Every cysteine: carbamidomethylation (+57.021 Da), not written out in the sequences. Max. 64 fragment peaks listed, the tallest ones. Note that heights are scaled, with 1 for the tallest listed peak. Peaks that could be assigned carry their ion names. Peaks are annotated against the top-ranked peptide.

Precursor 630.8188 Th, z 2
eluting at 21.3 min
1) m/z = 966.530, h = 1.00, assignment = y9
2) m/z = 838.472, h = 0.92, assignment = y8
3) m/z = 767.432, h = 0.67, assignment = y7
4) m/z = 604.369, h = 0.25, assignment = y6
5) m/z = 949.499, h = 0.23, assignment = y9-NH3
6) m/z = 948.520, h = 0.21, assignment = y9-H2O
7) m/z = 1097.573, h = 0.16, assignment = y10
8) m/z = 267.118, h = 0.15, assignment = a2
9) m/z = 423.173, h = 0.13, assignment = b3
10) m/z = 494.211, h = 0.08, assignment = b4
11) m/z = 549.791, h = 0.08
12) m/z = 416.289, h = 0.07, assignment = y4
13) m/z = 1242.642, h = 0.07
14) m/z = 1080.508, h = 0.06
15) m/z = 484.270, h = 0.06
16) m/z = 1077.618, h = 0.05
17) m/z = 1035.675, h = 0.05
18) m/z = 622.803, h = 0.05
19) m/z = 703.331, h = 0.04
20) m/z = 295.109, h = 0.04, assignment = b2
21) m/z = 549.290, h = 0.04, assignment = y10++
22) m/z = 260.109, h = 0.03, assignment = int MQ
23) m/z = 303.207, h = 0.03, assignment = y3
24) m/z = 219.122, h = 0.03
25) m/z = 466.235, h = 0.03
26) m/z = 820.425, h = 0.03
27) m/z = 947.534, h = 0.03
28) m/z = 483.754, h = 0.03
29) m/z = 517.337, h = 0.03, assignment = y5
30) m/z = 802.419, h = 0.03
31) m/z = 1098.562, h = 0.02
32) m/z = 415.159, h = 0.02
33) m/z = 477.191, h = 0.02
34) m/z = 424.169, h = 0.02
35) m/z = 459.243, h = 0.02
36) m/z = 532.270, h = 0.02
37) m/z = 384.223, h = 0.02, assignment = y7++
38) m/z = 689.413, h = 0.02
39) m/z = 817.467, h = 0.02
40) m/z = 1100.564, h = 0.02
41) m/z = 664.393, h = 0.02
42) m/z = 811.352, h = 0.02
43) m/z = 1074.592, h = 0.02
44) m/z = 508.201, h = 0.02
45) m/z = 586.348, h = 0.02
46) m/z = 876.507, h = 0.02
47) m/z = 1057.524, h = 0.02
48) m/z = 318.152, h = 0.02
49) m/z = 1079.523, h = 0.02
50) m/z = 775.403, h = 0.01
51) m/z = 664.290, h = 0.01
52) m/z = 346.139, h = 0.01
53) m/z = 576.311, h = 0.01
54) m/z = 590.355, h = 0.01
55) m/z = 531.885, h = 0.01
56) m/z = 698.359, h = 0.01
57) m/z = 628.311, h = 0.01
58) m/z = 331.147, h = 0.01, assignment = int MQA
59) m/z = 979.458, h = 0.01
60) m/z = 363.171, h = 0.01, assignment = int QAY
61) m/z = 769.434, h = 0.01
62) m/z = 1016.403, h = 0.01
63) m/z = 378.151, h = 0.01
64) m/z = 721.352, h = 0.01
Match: YMQAYSTLGVK (confident)
Modifications: none; Chemical formula: C57H89N13O17S; Calculated mass: 1259.6220 Da; Intensity explained: 78%; Backbone bonds with an ion: 8 of 10; From protein: Mitochondrial import inner membrane translocase subunit (AM587_10005682, W2M6H5); Residues: 73-83; Precursor neutral mass: 1259.623 Da; Residues whose order the peaks leave open: G9-K11

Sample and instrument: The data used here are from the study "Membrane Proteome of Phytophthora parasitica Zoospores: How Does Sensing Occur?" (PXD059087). The sample under study is from Phytophthora nicotianae. The sample: material: zoospore flagella membrane fraction; time: zoospore stage; medium: V8 liquid medium, then 2% water agar for 7 days, zoospores released in water; extract: membrane-enriched (Mem-PER), SDS-PAGE gel band in-gel tryptic digest. The peptides result from digestion with trypsin. Data were collected on timsTOF Pro.